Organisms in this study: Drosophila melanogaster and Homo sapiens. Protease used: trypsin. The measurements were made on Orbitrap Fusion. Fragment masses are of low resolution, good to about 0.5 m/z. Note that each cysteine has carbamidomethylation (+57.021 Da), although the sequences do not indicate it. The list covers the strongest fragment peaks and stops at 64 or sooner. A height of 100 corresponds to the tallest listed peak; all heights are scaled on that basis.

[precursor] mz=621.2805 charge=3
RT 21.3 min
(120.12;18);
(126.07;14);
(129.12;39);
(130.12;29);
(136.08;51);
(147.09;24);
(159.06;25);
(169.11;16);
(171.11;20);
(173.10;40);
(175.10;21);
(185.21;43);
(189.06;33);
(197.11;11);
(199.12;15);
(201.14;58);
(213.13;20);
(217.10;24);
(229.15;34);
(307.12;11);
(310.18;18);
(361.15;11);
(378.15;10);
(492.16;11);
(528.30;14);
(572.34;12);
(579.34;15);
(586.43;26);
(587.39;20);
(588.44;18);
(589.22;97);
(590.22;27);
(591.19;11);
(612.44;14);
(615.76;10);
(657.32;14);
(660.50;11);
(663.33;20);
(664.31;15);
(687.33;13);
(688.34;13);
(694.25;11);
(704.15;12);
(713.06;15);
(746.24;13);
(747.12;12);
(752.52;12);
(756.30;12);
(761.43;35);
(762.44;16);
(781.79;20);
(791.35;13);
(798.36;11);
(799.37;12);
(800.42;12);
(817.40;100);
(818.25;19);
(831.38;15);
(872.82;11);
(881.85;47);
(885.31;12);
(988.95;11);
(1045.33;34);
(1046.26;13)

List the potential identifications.
VEAAGRGDEWSDPWMR (prob. 99%)

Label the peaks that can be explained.
159.06: imm W; 175.10: y(1); 201.14: a(2); 229.15: b(2); 492.16: y(3); 572.34: y(4)-NH3; 589.22: y(4); 590.22: y(4) iso1; 687.33: y(5)-NH3; 704.15: y(5); 746.24: y(12)++; 756.30: b(8); 781.79: y(13)++; 791.35: y(6); 817.40: y(14)++; 881.85: y(15)++; 885.31: b(9)

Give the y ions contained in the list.
y1, y3, y4, y5, y6, y12, y13, y14 and y15.

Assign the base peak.
m/z 817.40 corresponds to y(14)++, i.e. the last 14 residues (AAGRGDEWSDPWMR), charge 2+.

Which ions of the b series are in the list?
b2, b8 and b9.

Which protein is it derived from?
Uncharacterized protein CG1677 (CG1677, Q0E5N4, Drosophila melanogaster), residues 696 to 711; it is shared, with other genes numbering 1.